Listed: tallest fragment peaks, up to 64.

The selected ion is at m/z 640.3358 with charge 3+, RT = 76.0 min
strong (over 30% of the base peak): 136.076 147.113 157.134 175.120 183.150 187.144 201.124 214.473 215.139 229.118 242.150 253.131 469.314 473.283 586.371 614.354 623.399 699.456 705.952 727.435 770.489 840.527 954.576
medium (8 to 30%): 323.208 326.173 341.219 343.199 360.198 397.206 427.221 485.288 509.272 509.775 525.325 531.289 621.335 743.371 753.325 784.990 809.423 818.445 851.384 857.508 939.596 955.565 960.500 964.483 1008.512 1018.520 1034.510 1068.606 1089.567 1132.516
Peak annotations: 175.12 (y(1) +R) | 360.20 (y(3) +QG) | 473.28 (y(4) +L) | 586.37 (y(5) +L) | 699.46 (y(6) +L) | 770.49 (y(7) +A) | 857.51 (y(8) +S) | 954.58 (y(9) +P) | 1068.61 (y(10) +N) | 851.38 (b(8)) | 136.08 (Y immonium)
Likeliest peptide: GVSSEYEVNPSALLLQGR
Estimated confidence: 99%
Modifications: none
Intensity explained: 29%
Backbone bonds with an ion: 9 of 17

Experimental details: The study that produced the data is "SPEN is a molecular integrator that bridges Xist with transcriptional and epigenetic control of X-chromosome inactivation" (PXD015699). The material is from Mus musculus. Conditions of this sample: material: nuclear extract; extract: GFP-trap immunoprecipitate. The peptides come from proteins digested with trypsin. Instrument: Q Exactive HF-X (fragmentation by HCD).